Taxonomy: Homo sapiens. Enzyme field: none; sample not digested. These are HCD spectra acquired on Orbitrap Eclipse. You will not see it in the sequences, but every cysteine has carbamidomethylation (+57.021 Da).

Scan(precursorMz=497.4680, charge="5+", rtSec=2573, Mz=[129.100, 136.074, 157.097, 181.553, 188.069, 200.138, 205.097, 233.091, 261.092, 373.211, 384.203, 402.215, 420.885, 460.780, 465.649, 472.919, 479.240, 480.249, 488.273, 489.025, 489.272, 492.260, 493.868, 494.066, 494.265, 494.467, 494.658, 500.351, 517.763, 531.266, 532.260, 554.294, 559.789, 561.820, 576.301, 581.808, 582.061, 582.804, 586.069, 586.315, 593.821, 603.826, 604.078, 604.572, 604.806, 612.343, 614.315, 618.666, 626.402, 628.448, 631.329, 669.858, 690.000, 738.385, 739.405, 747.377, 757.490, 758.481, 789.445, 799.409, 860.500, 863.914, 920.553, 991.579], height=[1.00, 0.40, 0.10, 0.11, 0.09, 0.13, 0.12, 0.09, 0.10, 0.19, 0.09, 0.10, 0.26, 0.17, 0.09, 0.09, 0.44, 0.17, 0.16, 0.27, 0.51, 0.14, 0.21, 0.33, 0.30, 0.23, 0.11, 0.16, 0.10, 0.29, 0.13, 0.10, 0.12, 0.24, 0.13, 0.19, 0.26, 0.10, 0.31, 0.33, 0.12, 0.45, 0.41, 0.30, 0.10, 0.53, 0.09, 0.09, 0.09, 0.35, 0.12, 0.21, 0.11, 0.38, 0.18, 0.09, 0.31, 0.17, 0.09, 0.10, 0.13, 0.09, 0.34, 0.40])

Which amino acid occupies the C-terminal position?
Leucine or isoleucine, symbol L/I.

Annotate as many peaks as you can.
500.351: y4 | 628.448: y5 | 757.490: y6 | 920.553: y7 | 460.780: y7²⁺ | 991.579: y8 | 561.820: y9²⁺ | 612.343: y10²⁺ | 669.858: y11²⁺ | 799.409: y13²⁺ | 618.666: y15³⁺ | 738.385: y18³⁺ | 402.215: b4 | 420.885: b11³⁺ | 863.914: b15²⁺ | 603.826: y10-NH3²⁺ | 384.203: b4-H2O | 493.868: prec-H2O⁵⁺ | 494.066: prec-NH3⁵⁺ | 200.138: int(AK) | 136.074: imm Y | 494.265: prec-NH3⁵⁺ iso1 | 494.467: prec-NH3⁵⁺ iso2

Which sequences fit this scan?
AAKMEVKKCVDTMAYEKRVLI, confident, 99%